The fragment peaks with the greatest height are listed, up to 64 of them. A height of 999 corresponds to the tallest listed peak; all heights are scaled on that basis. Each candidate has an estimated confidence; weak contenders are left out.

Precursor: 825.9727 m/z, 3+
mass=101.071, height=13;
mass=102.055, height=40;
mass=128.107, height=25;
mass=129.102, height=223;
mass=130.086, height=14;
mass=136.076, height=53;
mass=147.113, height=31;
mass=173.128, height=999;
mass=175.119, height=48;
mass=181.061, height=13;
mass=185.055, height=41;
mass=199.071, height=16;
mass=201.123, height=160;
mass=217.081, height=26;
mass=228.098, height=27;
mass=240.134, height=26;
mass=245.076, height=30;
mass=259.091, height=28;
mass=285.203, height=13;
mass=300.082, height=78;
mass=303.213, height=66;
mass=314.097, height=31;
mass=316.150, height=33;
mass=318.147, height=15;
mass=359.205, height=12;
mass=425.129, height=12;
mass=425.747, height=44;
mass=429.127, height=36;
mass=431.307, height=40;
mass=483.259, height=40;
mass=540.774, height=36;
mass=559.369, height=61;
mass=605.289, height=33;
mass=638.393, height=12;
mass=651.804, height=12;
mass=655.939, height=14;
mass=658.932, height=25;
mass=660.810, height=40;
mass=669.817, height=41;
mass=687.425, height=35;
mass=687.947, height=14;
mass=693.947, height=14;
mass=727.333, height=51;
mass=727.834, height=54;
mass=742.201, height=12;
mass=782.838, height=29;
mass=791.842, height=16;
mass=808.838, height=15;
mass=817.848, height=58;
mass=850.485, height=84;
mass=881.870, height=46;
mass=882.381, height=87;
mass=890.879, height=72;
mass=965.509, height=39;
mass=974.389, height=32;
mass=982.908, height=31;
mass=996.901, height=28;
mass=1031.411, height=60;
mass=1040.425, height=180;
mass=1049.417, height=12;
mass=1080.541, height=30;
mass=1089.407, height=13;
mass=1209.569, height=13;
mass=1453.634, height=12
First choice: SLDS(+79.97)DES(+79.97)EDEEDDYQQKRK
Est. probability: 0.99
PTMs: phosphorylation on S4 and phosphorylation on S7; Error: -1.5 ppm; Intensity explained: 71%; Bond coverage: 14 of 18; Precursor neutral mass: 2474.896 Da; Order taken from the database: S1-L2, S4-S7
Ion assignments: 101.071: Imm-Q | 102.055: Imm-E | 129.102: y1-H2O | 130.086: y1-NH3 | 136.076: Imm-Y | 147.113: y1 | 173.128: a2 | 201.123: b2 | 217.081: int DE-CO | 245.076: int DE | 259.091: int EE | 285.203: y2-H2O | 303.213: y2 | 316.150: b3 | 425.747: y6²⁺ | 431.307: y3 | 483.259: y7²⁺ | 540.774: y8²⁺ | 559.369: y4 | 605.289: y9²⁺ | 660.810: y10-H2O²⁺ | 669.817: y10²⁺ | 687.425: y5 | 727.333: y11²⁺ | 727.834: y11²⁺ 13C | 782.838: y12-H2O²⁺ | 791.842: y12²⁺ | 850.485: y6 | 890.879: y14-H3PO4²⁺ | 965.509: y7 | 1080.541: y8 | 1089.407: y17-H3PO4²⁺ | 1209.569: y9 | 1453.634: y11

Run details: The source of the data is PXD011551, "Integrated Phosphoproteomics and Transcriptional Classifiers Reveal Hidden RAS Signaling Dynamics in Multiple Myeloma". Sample species: Homo sapiens. Recorded for this sample: health: multiple myeloma; strain: AMO-1; extract: phosphopeptide enrichment (Fe3+-IMAC). The digesting enzyme was trypsin. Precursors were fragmented using HCD; instrument: Q Exactive Plus.